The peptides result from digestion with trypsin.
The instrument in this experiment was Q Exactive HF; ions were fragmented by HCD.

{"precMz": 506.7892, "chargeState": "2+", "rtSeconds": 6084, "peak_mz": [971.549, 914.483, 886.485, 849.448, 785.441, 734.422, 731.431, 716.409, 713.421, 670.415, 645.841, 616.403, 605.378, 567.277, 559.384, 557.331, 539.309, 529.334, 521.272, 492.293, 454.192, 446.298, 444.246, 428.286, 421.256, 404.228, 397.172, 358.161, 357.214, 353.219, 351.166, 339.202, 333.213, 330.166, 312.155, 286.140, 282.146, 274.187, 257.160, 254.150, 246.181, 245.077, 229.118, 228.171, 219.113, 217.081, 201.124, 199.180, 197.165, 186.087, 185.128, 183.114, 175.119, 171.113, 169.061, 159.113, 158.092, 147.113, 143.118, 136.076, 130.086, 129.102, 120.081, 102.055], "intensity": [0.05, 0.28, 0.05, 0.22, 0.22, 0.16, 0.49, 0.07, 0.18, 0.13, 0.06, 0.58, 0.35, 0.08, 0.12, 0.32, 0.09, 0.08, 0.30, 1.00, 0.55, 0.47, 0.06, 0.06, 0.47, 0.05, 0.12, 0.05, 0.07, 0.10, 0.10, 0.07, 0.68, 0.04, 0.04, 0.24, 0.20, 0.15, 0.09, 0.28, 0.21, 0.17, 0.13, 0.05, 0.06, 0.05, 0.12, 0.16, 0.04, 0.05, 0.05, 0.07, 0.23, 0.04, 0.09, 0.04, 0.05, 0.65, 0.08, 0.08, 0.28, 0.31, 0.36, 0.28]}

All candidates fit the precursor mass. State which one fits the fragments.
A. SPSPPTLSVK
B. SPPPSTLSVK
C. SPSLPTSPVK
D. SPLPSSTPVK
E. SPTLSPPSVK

(B)
Series b and y, matched ions: 5 for A, 7 for B, 2 for C, 2 for D and 4 for E.

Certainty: 0.98
Peak labels:
mz,ion
129.10,y1-H2O
130.09,y1-NH3
147.11,y1
246.18,y2
254.15,a3
282.15,b3
286.14,internal-PST
333.21,y3
357.21,y7-H2O(2+)
428.29,y4-H2O
446.30,y4
529.33,y5-H2O
567.28,b6
713.42,y7-H2O
731.43,y7
Apparently also in the isolation window: KVESLLDELAFVR (3+), giving y1 175.12, b2 228.17, y2 274.19, y3 421.26, b4 444.25, y4 492.29, b5 557.33, y5 605.38, b6 670.42, y6 734.42, b7 785.44, y7 849.45, b8 914.48